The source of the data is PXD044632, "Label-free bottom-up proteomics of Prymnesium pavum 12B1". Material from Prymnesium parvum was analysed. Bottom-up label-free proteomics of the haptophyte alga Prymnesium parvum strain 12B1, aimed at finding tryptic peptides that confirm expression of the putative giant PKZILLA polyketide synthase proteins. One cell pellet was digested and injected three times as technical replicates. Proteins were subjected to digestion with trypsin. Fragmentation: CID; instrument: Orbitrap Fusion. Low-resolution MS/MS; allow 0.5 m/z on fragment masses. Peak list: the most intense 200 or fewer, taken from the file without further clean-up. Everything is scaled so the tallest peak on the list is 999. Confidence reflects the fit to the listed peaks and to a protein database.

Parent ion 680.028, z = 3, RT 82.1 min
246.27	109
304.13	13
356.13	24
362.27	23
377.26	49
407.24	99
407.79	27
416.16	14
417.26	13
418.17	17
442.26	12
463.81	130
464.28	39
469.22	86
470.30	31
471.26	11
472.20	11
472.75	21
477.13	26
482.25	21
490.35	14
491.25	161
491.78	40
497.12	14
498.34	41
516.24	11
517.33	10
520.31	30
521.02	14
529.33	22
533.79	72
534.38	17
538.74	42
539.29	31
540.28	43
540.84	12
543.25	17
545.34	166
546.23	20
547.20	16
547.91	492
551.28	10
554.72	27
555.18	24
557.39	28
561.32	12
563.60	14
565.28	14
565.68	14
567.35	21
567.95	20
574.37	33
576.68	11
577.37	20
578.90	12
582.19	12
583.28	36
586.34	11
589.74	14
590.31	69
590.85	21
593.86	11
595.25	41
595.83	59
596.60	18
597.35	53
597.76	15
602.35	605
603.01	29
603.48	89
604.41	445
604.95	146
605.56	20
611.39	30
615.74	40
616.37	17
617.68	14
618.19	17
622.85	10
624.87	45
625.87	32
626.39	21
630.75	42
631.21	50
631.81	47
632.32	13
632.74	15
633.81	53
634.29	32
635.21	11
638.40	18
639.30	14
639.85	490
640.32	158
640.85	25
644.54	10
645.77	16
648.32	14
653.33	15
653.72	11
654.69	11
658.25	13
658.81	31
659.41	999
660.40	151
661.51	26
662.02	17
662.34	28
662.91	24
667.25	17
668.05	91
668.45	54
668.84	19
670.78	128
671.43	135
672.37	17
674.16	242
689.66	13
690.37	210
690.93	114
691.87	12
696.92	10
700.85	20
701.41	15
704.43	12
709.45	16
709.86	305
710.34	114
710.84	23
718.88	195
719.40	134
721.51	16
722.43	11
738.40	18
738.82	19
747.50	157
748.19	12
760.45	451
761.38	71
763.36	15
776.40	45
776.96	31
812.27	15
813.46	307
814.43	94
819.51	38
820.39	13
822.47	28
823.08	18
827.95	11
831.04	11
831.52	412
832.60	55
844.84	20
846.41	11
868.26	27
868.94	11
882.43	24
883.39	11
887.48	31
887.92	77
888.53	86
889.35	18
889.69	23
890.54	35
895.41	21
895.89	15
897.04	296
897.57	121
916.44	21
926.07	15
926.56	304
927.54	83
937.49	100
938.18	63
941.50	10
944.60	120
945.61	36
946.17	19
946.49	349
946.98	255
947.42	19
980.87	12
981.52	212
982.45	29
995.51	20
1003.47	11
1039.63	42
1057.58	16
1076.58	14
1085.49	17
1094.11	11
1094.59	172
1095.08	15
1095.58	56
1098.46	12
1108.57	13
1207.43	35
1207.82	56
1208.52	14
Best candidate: VMTHPSTNILLATGGPAMVK (99%)
Modifications: none
Formula: C89H152N24O26S2
Matched intensity: 58%
Cleavages seen: 11 of 19
Precursor neutral mass: 2037.062 Da
Stretches of unproven order: V1-H4, P5-I9, P16-A17
Fragment matches: 246.27 (y2) | 377.26 (y3) | 463.81 (y10-H2O++) | 469.22 (b4) | 470.30 (b4 M+1) | 472.75 (y10++) | 491.25 (b9++) | 529.33 (y11++) | 545.34 (y5) | 546.23 (y5 M+1) | 547.91 (b10++) | 602.35 (y6) | 604.41 (b11++) | 639.85 (b12++) | 659.41 (y7) | 660.40 (y7 M+1) | 674.16 (prec-H2O+++) | 690.37 (b13++) | 709.86 (b14-H2O++) | 718.88 (b14++) | 747.50 (b15++) | 760.45 (y8) | 761.38 (y8 M+1) | 813.46 (y9-H2O) | 831.52 (y9) | 832.60 (y9 M+1) | 897.04 (b18++) | 937.49 (b19-H2O++) | 944.60 (y10) | 945.61 (y10 M+1) | 946.49 (b19++) | 981.52 (b9) | 982.45 (b9 M+1) | 1094.59 (b10)